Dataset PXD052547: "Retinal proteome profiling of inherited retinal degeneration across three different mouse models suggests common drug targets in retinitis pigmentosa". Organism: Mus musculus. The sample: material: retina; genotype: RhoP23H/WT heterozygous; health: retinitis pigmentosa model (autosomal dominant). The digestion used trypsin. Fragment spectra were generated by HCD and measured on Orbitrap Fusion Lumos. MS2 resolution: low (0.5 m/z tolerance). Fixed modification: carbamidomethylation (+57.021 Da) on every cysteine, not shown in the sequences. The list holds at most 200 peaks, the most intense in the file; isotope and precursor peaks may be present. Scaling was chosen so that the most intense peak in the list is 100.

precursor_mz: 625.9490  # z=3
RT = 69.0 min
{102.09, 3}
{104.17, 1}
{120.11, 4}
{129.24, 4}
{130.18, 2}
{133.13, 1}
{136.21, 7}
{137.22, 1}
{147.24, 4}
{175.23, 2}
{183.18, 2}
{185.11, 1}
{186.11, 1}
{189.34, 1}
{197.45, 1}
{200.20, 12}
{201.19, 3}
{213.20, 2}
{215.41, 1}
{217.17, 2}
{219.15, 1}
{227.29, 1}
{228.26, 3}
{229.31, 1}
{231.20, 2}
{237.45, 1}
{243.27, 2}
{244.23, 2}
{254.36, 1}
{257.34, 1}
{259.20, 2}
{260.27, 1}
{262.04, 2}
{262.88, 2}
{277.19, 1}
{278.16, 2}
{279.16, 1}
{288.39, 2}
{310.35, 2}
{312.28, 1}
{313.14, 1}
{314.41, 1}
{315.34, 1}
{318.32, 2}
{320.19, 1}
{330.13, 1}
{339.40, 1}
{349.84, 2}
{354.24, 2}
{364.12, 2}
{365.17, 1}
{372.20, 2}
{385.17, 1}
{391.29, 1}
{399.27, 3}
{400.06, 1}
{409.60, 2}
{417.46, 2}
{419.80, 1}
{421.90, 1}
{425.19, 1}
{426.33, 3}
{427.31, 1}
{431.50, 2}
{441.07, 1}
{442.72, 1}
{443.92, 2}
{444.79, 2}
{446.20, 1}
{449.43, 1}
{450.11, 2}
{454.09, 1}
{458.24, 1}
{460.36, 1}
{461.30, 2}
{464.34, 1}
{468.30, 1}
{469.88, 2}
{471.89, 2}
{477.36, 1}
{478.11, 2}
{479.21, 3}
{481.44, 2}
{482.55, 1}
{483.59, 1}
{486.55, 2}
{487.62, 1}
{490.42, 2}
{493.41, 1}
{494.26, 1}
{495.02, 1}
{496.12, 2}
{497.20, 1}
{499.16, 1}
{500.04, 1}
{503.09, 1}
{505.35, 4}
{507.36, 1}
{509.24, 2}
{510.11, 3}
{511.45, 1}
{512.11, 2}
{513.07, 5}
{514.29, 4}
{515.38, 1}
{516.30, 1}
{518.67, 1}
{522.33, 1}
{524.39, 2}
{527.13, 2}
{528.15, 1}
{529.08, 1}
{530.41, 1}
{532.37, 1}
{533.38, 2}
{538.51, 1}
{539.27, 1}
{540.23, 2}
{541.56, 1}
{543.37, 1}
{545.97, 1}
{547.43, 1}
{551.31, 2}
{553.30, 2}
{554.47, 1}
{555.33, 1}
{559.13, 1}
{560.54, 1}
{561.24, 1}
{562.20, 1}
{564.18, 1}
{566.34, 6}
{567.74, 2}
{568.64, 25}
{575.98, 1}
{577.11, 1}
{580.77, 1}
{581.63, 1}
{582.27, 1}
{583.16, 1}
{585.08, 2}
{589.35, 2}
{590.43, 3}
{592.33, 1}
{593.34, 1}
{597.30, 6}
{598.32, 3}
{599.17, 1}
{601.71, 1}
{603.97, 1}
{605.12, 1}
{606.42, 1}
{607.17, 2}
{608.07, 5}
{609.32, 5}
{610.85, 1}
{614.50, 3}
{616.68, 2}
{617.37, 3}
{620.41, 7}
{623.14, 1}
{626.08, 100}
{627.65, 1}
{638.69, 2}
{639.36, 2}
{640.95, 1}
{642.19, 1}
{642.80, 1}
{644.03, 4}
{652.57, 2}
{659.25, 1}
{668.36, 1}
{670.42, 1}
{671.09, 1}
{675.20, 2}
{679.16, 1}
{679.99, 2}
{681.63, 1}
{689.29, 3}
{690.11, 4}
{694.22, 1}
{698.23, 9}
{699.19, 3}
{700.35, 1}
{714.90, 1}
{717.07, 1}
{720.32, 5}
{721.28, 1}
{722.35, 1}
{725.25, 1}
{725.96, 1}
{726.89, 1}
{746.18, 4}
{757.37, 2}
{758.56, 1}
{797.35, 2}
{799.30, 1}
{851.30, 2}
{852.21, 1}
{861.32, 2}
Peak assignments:
  147.24 y1
  278.16 y2
  510.11 y4
  597.30 y5
  698.23 y6
  496.12 y8(2+)
  228.26 b2
  757.37 b7
  200.20 a2
  136.21 Imm-Y
  699.19 y6 isotope
  758.56 b7 isotope
Best hit: NISEAELEEYTSTMMK (prob. 0.99)
Molecular formula: C78H126N18O31S2; Calculated monoisotopic mass: 1874.8278 Da; Intensity explained: 11%; Protein match: Secretagogin (Scgn, Q91WD9); Protein's organism: Mus musculus; Observed mass: 1874.825 Da